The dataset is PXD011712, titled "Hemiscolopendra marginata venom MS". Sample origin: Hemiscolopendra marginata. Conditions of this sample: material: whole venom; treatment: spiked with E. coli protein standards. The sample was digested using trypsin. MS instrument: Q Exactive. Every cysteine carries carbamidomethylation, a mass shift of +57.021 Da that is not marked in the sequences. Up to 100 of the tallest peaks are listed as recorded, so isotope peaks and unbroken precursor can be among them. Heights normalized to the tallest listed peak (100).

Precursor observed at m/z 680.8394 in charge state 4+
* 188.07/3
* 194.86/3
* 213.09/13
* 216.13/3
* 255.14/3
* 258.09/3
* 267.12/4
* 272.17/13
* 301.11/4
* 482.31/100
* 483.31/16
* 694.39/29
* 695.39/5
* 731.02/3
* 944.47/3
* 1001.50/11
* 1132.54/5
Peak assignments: y2 = 272.17 | y4 = 482.31 | y6 = 694.39 | y8 = 944.47 | y9 = 1001.50 | y10 = 1132.54 | y2-17 = 255.14 | PD internal = 213.09 | SK internal = 216.13 | GEN internal = 301.11 | y4 iso1 = 483.31 | y6 iso1 = 695.39
Putative IDs:
* KTSKYQYLGENIYMGSYPDPIPR (prob. 0.90)
Chemical formula: C124H186N30O37S | Share of listed intensity explained: 93% | Neutral mass: 2719.328 Da | Stretches of unproven order: K1-Y13, S16-Y17, P18-D19, P20-I21, P22-R23